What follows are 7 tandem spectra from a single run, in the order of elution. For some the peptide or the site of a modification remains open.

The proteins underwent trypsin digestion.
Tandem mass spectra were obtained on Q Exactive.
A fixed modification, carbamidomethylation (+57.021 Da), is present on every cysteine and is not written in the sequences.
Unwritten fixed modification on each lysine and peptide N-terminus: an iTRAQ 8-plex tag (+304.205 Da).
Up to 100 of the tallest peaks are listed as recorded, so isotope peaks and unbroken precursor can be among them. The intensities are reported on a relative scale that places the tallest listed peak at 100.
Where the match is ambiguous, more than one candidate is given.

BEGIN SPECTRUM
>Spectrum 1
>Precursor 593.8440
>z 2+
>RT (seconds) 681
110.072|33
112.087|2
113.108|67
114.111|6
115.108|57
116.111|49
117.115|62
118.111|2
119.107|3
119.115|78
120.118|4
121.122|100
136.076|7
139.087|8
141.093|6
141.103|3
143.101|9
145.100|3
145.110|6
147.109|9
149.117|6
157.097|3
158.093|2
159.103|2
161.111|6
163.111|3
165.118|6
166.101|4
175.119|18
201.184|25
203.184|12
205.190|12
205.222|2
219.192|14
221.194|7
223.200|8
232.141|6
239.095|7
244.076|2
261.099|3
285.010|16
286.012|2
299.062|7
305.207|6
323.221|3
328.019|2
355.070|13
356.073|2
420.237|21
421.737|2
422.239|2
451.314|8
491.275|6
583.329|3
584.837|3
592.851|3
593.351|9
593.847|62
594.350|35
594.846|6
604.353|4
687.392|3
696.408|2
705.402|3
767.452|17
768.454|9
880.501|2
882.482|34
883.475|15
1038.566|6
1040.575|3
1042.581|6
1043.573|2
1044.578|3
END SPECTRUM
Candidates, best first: {"DALTGHLR": "65%"}
Interpreted peaks: reporter ion 121.122; reporter ion 119.115; reporter ion 113.108; reporter ion 117.115; precursor 2+ 593.847; reporter ion 115.108; reporter ion 116.111; precursor 2+ 13C 594.350; imm(H) 110.072; b1 420.237; y1 175.119; y7 767.452; y7 13C 768.454; b2 491.275; reporter ion 114.111; b3 604.353; reporter ion 120.118; b4 705.402; reporter ion 119.107; y5 583.329; precursor-H2O 2+ 584.837; b4-H2O 687.392; y1-NH3 158.093; y6 696.408; imm(R-NH3) 112.087; reporter ion 118.111

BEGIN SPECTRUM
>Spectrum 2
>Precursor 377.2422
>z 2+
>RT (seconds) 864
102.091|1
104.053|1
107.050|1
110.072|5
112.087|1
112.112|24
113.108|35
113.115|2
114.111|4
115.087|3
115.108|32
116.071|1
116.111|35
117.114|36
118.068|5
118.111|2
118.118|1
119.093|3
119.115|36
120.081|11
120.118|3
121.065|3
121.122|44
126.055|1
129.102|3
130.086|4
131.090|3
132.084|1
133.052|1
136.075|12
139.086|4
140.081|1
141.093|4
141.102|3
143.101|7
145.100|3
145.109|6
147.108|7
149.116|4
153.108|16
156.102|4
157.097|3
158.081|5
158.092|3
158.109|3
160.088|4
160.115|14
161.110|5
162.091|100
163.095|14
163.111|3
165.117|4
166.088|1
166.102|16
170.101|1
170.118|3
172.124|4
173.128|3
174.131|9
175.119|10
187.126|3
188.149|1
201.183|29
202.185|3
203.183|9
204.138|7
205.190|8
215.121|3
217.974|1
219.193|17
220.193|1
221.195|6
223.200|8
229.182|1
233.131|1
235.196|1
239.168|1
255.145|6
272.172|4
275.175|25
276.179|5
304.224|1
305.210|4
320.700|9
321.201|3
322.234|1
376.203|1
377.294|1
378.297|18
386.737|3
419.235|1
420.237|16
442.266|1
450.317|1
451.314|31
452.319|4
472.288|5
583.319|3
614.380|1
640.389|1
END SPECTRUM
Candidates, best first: unidentified

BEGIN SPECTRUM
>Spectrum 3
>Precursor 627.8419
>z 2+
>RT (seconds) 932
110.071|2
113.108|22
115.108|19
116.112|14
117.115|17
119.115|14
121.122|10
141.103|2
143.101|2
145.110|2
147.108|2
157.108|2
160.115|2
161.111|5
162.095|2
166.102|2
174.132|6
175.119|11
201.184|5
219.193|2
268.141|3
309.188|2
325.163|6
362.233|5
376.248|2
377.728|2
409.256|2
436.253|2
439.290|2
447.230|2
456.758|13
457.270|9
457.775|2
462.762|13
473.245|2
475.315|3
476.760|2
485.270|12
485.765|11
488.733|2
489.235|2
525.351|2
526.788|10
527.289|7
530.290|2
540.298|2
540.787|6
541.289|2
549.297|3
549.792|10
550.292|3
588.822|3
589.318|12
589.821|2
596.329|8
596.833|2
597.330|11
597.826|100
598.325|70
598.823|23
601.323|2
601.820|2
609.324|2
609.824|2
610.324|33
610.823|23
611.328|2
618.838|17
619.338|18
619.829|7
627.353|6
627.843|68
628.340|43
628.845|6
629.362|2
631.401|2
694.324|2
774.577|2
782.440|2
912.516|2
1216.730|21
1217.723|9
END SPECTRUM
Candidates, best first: no peptide assigned

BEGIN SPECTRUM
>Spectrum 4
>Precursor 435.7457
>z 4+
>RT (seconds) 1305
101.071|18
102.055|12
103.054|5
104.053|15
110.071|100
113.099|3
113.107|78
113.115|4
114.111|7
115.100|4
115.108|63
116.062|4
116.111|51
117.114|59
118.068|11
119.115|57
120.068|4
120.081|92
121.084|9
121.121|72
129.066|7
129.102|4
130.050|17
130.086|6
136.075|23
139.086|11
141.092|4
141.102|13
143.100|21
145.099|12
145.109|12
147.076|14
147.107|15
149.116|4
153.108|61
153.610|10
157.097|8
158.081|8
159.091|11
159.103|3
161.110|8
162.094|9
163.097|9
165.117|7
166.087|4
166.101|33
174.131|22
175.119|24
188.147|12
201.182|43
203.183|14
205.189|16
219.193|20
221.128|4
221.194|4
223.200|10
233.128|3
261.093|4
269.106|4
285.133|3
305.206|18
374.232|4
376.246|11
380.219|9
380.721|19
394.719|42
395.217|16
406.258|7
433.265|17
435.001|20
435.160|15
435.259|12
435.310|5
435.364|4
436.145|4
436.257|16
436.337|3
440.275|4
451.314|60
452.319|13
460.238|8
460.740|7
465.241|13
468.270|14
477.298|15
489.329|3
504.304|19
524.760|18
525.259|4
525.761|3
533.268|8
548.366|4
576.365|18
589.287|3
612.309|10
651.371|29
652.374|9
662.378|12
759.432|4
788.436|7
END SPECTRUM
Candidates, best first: {"QAFHMEQLK": "70%"}
Interpreted peaks: imm(H) 110.071; reporter ion 113.107; reporter ion 121.121; reporter ion 115.108; y1 451.314; reporter ion 117.114; reporter ion 119.115; reporter ion 116.111; b4 2+ 394.719; b3 651.371; b2 504.304; imm(Q) 101.071; b6 2+ 524.760; b1 433.265; b4 2+ 13C 395.217; imm(M) 104.053; y1 13C 452.319; imm(E) 102.055; b3 13C 652.374; b5 2+ 460.238; b4 788.436; b5 2+ 13C 460.740; reporter ion 114.111; b6 2+ 13C 525.259; reporter ion 113.115; b6 2+ 13C2 525.761

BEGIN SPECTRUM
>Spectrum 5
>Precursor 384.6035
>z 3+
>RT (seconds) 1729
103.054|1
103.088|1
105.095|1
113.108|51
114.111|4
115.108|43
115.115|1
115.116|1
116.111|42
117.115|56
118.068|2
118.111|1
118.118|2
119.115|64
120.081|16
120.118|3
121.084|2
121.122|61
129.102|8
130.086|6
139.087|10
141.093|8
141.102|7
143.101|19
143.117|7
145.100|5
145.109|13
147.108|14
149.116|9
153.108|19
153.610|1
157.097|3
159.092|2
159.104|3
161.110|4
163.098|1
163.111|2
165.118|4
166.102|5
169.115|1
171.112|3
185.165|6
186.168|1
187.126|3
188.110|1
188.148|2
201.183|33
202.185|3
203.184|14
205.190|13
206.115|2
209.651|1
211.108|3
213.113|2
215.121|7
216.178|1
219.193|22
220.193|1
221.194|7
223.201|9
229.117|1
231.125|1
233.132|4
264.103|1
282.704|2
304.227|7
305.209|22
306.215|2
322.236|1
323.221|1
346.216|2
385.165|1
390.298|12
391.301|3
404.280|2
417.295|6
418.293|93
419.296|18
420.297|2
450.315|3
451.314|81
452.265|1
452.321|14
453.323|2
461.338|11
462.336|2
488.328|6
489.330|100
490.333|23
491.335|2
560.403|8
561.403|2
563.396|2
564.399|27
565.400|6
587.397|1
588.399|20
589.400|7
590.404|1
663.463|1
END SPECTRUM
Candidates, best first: unknown

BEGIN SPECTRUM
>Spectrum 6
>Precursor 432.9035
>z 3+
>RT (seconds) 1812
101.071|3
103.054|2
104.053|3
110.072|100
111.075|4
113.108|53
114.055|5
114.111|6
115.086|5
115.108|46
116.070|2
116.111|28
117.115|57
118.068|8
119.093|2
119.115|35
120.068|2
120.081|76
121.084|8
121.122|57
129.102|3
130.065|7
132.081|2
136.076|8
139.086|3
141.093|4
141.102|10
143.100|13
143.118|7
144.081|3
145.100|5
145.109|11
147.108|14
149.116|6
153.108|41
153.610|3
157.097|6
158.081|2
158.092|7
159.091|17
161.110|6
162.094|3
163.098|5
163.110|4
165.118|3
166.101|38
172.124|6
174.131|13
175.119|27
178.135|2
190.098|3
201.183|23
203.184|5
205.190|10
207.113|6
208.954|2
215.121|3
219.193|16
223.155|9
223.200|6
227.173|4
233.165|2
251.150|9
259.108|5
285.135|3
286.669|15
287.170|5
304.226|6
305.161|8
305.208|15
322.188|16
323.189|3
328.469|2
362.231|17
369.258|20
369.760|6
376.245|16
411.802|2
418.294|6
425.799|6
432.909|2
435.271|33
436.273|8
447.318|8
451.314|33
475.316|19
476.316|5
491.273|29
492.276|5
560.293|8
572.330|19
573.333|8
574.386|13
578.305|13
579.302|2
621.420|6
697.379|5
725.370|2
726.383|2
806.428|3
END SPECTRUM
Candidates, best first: {"ADSFHIFR": "95%"}
PTMs: only the fixed ones; Mass error: -3.3 ppm; Intensity explained: 49%; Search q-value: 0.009
Interpreted peaks: imm(H) 110.072; reporter ion 121.122; reporter ion 117.115; reporter ion 113.108; reporter ion 115.108; reporter ion 119.115; y3 435.271; b2 491.273; reporter ion 116.111; y1 175.119; y4 572.330; b1 376.245; y2 322.188; y4 2+ 286.669; b3 578.305; y3 13C 436.273; y4 13C 573.333; y2-NH3 305.161; b3-H2O 560.293; y1-NH3 158.092; reporter ion 114.111; y4 2+ 13C 287.170; a4 697.379; b2 13C 492.276; imm(H) 13C 111.075; y6 806.428; y2 13C 323.189; b4 725.370

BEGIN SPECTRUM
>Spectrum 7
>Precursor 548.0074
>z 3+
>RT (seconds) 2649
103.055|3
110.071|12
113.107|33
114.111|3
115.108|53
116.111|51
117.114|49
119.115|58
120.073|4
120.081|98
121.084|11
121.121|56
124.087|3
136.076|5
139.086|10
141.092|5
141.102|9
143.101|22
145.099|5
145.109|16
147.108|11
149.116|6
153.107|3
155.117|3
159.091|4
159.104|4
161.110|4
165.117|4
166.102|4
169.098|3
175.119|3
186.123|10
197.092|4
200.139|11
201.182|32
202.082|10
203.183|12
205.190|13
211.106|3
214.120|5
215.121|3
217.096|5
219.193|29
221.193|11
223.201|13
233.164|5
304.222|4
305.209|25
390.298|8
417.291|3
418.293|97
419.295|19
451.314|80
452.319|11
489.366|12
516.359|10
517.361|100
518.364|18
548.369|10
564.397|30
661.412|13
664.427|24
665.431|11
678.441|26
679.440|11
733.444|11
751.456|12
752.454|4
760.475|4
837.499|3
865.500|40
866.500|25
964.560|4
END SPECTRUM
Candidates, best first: {"LVFSNVNLK": "98%"}
PTMs: only the fixed ones; Mass error: -4.3 ppm; Intensity explained: 67%; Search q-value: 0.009
Interpreted peaks: b2 517.361; b1 418.293; y1 451.314; reporter ion 119.115; reporter ion 121.121; reporter ion 115.108; reporter ion 116.111; reporter ion 117.114; b5 865.500; reporter ion 113.107; y2 564.397; y3 678.441; b5 13C 866.500; whole tag 305.209; b3 664.427; b1 13C 419.295; b2 13C 518.364; y3-NH3 661.412; b4 751.456; a2 489.366; b4-H2O 733.444; y1 13C 452.319; b3 13C 665.431; y3 13C 679.440; int SN 202.082; a1 390.298; b6 964.560; y4-NH3 760.475; b4 13C 752.454; reporter ion 114.111